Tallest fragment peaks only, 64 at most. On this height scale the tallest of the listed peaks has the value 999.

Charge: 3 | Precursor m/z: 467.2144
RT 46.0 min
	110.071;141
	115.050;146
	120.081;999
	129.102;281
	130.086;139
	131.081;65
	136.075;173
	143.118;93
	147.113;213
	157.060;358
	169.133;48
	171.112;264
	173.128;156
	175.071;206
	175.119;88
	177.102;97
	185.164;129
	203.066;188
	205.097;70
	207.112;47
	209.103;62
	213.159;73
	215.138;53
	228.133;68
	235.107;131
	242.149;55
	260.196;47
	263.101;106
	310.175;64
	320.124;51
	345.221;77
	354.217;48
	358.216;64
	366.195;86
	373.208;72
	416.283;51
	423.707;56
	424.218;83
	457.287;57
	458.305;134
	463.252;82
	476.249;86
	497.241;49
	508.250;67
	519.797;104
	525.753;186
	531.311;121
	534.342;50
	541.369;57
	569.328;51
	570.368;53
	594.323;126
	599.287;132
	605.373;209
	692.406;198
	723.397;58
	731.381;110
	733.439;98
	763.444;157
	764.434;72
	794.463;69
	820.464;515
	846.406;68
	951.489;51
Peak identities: 120.08: immonium F, 129.10: y1-H2O, 147.11: y1, 175.07: a2, 203.07: b2, 525.75: y9(2+), 136.08: immonium Y, 110.07: immonium H, 130.09: y1-NH3, 599.29: y10(2+), 594.32: y5, 731.38: y6, 366.20: y6(2+), 424.22: y3, 846.41: y7, 310.18: y2, 423.71: y7(2+), 320.12: internal-DFG, 497.24: y8(2+)
Putative IDs: {"SDFGFDHGINYK": "99%"}
Mods: none
Formula: C64H86N16O20
Calculated monoisotopic mass: 1398.6204 Da
Precursor error: +0.7 ppm
Explained intensity: 41%
Backbone bonds with an ion: 9 of 11
Stretches of unproven order: S1-D2, G8-I9
Likely co-fragmented peptide: IGASFLVAR, 2+, precursor 467.28. Ions: 171.11: b2, 175.12: y1, 242.15: b3, 345.22: y3, 458.31: y4, 476.25: b5, 605.37: y5, 692.41: y6, 763.44: y7, 820.46: y8

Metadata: Source species: Maribacter sp. MAR_2009_72. Recorded for this sample: strain: MAR_2009_72 (DSM 29384); material: cells; medium: HaHa_100V with 0.3 g/L casamino acids; treatment: galactose; dose: 2 g/L; time: harvest at OD600 0.25. The enzyme used for digestion was trypsin. Fragmentation was carried out by HCD, with Q Exactive HF as the instrument.